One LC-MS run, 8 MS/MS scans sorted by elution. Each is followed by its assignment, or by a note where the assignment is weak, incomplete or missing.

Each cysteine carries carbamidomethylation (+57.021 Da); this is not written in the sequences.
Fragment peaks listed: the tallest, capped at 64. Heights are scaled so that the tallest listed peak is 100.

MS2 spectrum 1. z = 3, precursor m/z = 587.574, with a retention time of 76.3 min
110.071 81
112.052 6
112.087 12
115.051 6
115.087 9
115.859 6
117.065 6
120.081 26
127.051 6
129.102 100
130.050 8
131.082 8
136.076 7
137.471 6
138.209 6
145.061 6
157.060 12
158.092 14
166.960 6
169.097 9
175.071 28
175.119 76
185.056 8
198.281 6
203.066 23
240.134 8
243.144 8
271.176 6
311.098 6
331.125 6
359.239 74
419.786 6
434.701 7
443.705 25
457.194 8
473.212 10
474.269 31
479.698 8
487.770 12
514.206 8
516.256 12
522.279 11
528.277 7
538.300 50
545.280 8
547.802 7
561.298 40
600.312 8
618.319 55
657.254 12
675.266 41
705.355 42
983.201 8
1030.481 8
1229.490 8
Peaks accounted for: 112.087 is R-NH3 immonium, 117.065 is internal-SG-CO, 127.051 is internal-SG-H2O, 145.061 is internal-SG, 158.092 is y(1)-NH3, 175.071 is a(2), 175.119 is y(1), 185.056 is b(2)-H2O, 203.066 is b(2), 271.176 is y(2)-NH3, 331.125 is internal-GSDA, 359.239 is y(3), 473.212 is b(5), 474.269 is y(4), 479.698 is b(10)-H3PO4++, 561.298 is y(5), 600.312 is y(6)-H2O, 618.319 is y(6), 657.254 is b(7)-H2O, 675.266 is b(7), 705.355 is y(7)
Likeliest peptide: DSGRGDSVS[+79.9663]DSGSDALR - 95%

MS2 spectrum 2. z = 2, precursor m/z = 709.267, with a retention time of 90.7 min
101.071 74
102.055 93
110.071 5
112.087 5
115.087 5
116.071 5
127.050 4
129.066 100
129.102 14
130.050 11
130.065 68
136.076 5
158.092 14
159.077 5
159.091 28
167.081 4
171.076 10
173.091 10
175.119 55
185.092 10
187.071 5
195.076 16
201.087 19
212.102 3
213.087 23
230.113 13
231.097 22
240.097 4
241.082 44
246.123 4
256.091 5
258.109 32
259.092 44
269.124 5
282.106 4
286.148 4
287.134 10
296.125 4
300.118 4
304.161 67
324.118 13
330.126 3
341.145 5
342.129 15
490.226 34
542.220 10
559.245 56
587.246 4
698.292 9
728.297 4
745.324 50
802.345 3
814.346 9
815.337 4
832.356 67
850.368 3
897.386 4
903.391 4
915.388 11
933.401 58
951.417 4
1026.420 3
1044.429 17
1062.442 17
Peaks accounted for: 101.071 is a(2), 102.055 is E immonium, 112.087 is R-NH3 immonium, 129.066 is b(2), 158.092 is y(1)-NH3, 159.077 is internal-GE-CO, 159.091 is W immonium, 173.091 is internal-AE-CO, 175.119 is y(1), 187.071 is internal-GE, 201.087 is internal-AE, 213.087 is internal-ET-H2O, 230.113 is a(3), 231.097 is internal-ET, 240.097 is b(3)-H2O, 241.082 is internal-EE-H2O, 258.109 is b(3), 259.092 is internal-EE, 286.148 is y(2)-H2O, 287.134 is y(2)-NH3, 304.161 is y(2), 330.126 is internal-AEE, 490.226 is y(4), 559.245 is y(5)-H3PO4, 745.324 is y(6)-H3PO4, 832.356 is y(7)-H3PO4, 933.401 is y(8)-H3PO4, 1062.442 is y(9)-H3PO4
Likeliest peptide: GAEETSWS[+79.9663]GEER - 99%

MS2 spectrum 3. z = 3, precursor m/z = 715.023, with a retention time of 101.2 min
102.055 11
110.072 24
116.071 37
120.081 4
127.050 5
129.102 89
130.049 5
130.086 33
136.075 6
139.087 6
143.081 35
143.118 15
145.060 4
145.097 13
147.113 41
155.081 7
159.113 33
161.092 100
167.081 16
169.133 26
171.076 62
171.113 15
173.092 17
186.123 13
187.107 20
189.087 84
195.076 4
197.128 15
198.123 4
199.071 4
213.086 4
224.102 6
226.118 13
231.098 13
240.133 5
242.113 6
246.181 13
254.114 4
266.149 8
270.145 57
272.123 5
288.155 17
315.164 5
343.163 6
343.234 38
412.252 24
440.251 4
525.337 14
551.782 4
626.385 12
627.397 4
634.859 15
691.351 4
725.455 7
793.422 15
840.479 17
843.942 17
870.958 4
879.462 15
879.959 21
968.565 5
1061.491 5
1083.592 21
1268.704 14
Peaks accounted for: 102.055 is E immonium, 129.102 is y(1)-H2O, 130.086 is y(1)-NH3, 143.118 is internal-VA-CO, 145.097 is internal-AT-CO, 147.113 is y(1), 155.081 is internal-AT-H2O, 159.113 is internal-SV-CO, 161.092 is a(2), 169.133 is internal-PV-CO, 171.076 is b(2)-H2O, 171.113 is internal-VA, 173.092 is internal-AT, 186.123 is internal-GK, 187.107 is internal-SV, 189.087 is b(2), 197.128 is internal-PV, 213.086 is internal-TE-H2O, 231.098 is internal-TE, 246.181 is y(2), 270.145 is b(3)-H2O, 288.155 is b(3), 315.164 is internal-EGK, 343.234 is y(3), 412.252 is y(4)-H3PO4, 525.337 is y(5)-H3PO4, 626.385 is y(6)-H3PO4, 634.859 is y(12)-H3PO4++, 725.455 is y(7)-H3PO4, 793.422 is y(15)-H3PO4++, 840.479 is y(8)-H3PO4, 843.942 is y(16)-H3PO4++, 879.462 is y(17)-H3PO4++, 879.959 is y(17)-H3PO4++ 13C
Likeliest peptide: TSVATSTEGKDKDVTLS[+79.9663]PVK - 98%

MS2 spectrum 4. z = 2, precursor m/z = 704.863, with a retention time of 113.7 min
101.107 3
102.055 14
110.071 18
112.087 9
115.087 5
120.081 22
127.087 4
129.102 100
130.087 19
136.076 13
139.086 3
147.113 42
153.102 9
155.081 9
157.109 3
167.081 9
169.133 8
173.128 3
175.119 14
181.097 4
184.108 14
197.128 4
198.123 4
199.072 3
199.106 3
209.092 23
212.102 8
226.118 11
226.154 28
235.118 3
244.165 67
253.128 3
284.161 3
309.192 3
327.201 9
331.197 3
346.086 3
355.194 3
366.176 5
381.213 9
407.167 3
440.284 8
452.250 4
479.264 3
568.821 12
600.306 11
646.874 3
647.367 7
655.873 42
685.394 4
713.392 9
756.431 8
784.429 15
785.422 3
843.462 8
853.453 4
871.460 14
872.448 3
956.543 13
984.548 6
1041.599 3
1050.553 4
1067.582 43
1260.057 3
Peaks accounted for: 101.107 is K immonium, 102.055 is E immonium, 112.087 is R-NH3 immonium, 129.102 is y(1)-H2O, 130.087 is y(1)-NH3, 147.113 is y(1), 226.154 is y(2)-H2O, 244.165 is y(2), 327.201 is y(3)-H3PO4, 407.167 is y(3)-H2O, 440.284 is y(4)-H3PO4, 600.306 is b(5), 655.873 is parent-H3PO4++, 685.394 is a(6), 713.392 is b(6), 756.431 is a(7), 784.429 is b(7), 843.462 is a(8), 853.453 is b(8)-H2O, 871.460 is b(8), 984.548 is b(9), 1067.582 is b(10)-H3PO4
Likeliest peptide: RVTENLASLT[+79.9663]PK - 99%

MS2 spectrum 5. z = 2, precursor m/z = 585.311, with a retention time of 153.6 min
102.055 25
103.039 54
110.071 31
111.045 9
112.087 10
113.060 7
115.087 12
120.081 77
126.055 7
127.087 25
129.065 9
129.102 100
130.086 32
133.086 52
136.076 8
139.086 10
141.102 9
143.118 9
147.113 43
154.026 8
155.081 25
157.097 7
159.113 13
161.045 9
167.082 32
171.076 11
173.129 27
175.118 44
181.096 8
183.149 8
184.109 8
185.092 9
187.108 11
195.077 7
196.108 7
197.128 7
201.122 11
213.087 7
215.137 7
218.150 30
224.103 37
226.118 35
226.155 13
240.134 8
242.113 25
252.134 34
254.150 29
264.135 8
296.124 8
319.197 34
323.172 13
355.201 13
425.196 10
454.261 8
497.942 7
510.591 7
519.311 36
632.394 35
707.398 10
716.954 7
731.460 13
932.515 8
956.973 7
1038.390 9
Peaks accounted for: 129.102 is y(1)-H2O, 130.086 is y(1)-NH3, 147.113 is y(1), 159.113 is a(2), 187.108 is b(2), 201.122 is y(2)-NH3, 218.150 is y(2), 319.197 is y(3), 519.311 is y(5), 632.394 is y(6), 731.460 is y(7)
Likeliest peptide: VST[+79.9663]AVLSITAK - 80% or VS[+79.9663]TAVLSITAK - 15%
The peaks do not settle the modification site.

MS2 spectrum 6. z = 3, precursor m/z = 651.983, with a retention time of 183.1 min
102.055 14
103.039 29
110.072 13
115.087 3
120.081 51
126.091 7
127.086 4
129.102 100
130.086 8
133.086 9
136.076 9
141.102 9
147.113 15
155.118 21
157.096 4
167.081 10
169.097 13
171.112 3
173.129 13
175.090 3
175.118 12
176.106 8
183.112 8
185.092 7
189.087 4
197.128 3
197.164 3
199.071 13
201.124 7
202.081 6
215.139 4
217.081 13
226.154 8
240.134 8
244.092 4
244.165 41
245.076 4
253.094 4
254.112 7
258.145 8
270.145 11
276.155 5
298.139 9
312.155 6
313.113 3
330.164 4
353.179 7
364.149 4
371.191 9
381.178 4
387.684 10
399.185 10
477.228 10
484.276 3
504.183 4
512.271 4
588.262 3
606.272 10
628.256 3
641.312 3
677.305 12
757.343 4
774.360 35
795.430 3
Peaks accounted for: 102.055 is E immonium, 129.102 is y(1)-H2O, 130.086 is y(1)-NH3, 147.113 is y(1), 173.129 is a(2), 183.112 is b(2)-H2O, 201.124 is b(2), 258.145 is y(2)-H2O, 270.145 is b(3)-H3PO4, 276.155 is y(2), 298.139 is internal-PAE, 312.155 is internal-LES-H2O, 330.164 is internal-LES, 387.684 is y(7)++, 399.185 is b(4)-H3PO4, 477.228 is y(4), 512.271 is b(5)-H3PO4, 588.262 is y(5)-H2O, 606.272 is y(5), 628.256 is internal-PAESNE, 641.312 is b(6)-H3PO4, 677.305 is y(6), 757.343 is y(7)-NH3, 774.360 is y(7)
Likeliest peptide: SLS[+79.9663]ELESLKLPAESNEK - 55% or S[+79.9663]LSELESLKLPAESNEK - 30% or SLSELES[+79.9663]LKLPAESNEK - 15%
The peaks do not settle the modification site.

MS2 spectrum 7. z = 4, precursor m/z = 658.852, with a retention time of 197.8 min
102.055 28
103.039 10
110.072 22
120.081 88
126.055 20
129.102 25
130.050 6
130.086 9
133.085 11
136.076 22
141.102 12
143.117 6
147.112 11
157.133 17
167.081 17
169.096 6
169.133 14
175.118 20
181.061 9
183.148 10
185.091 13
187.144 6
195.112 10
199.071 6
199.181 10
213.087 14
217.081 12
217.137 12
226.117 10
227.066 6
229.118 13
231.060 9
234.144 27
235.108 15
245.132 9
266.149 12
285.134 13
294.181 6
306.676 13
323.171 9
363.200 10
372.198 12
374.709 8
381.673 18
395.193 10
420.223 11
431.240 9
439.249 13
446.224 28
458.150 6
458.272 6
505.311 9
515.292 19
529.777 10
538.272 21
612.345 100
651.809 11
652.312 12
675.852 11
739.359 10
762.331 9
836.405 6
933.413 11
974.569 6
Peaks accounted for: 175.118 is y(1), 226.117 is internal-PAG, 266.149 is internal-PPA, 306.676 is y(6)++, 323.171 is internal-PPAG, 363.200 is internal-PPPA, 372.198 is b(3), 374.709 is b(7)-H3PO4++, 420.223 is internal-PPPAG, 458.272 is y(4), 515.292 is y(5), 538.272 is b(5)-H3PO4, 612.345 is y(6), 675.852 is y(14)++, 974.569 is b(9)-H3PO4
Likeliest peptide: SRQPS[+79.9663]PLLLLPPPAGLTSDPGPSVR - 85%

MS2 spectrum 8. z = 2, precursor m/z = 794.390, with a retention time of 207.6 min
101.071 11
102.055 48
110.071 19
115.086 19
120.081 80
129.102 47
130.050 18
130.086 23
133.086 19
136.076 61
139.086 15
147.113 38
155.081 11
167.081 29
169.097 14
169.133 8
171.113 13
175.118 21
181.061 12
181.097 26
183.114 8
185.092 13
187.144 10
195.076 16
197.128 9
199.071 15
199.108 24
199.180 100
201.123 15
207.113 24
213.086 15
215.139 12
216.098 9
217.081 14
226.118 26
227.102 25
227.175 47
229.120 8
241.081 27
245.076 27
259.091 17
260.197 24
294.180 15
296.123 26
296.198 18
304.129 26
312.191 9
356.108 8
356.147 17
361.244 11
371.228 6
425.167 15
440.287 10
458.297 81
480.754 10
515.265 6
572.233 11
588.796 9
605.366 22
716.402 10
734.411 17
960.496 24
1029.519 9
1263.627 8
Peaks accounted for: 102.055 is E immonium, 120.081 is F immonium, 129.102 is y(1)-H2O, 130.086 is y(1)-NH3, 147.113 is y(1), 199.180 is a(2), 227.175 is b(2), 260.197 is y(2), 294.180 is internal-PTL-H2O, 296.198 is b(3)-H2O, 312.191 is internal-PTL, 356.147 is internal-PEE, 361.244 is y(3), 440.287 is y(4)-H2O, 458.297 is y(4), 480.754 is y(8)++, 515.265 is y(9)-H3PO4++, 588.796 is y(10)-H3PO4++, 605.366 is y(5), 716.402 is y(6)-H2O, 734.411 is y(6), 960.496 is y(8), 1029.519 is y(9)-H3PO4, 1263.627 is y(11)-H3PO4
Likeliest peptide: LLSFS[+79.9663]PEEFPTLK - 99%

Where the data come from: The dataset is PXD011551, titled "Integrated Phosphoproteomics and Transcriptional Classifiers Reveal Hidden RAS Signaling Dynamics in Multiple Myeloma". Sample from Homo sapiens. Phosphoproteomics of human multiple myeloma cell lines to study RAS-related signaling. Here two lines, MM.1S and AMO-1, are profiled in three biological replicates each, label-free. Recorded for this sample: health: multiple myeloma; strain: MM.1S; extract: phosphopeptide enrichment (Fe3+-IMAC). The digesting enzyme was trypsin. Spectra were recorded on Q Exactive Plus using HCD fragmentation.